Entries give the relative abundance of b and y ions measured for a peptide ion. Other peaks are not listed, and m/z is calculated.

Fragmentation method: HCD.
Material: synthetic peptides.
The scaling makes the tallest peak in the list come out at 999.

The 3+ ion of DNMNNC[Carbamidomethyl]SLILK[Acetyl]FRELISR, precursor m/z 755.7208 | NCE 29
175.12 30 y1
230.08 689 b2
361.12 110 b3
460.77 160 y7++
545.82 210 y8++
602.36 350 y9++
658.91 380 y10++
715.45 350 y11++
758.96 639 y12++
838.98 609 y13++
896.00 849 y14++
953.02 999 y15++
1018.54 310 y16++

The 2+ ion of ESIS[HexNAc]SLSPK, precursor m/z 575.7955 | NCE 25
147.11 120 y1
217.08 500 b2
244.17 819 y2
331.20 999 y3
444.28 160 y4
531.31 529 y5
821.43 949 y6
934.51 370 y7

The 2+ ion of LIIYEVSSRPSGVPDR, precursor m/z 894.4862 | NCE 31
175.12 999 y1
227.18 599 b2
387.20 200 y3
578.81 400 y11++
727.37 400 y7
1613.85 799 b15

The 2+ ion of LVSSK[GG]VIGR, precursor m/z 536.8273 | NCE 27
175.12 30 y1
213.16 280 b2
232.14 160 y2
300.19 50 b3
343.72 30 y5++
345.22 100 y3
387.24 50 y6++
430.75 350 y7++
444.29 130 y4
480.29 120 y8++
629.36 40 b5
686.43 70 y5
728.43 30 b6
773.46 140 y6
841.51 50 b7
860.49 999 y7
959.56 50 y8

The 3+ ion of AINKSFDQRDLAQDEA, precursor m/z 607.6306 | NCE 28
185.13 140 b2
219.10 60 y2
299.17 70 b3
334.12 70 y3
427.27 30 b4
462.18 30 y4
514.30 20 b5
530.78 40 b9++
533.22 10 y5
588.29 190 b10++
644.84 260 b11++
661.37 10 b6
680.35 509 b12++
744.38 420 b13++
776.39 110 b7
801.90 999 b14++
818.88 50 y14++
866.42 230 b15++
1175.58 30 b10

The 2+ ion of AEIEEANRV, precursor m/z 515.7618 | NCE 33
201.09 559 b2
274.19 30 y2
314.17 70 b3
388.23 90 y3
415.72 20 y7++
443.21 20 b4
459.27 280 y4
588.31 629 y5
717.35 999 y6
830.44 599 y7
959.48 20 y8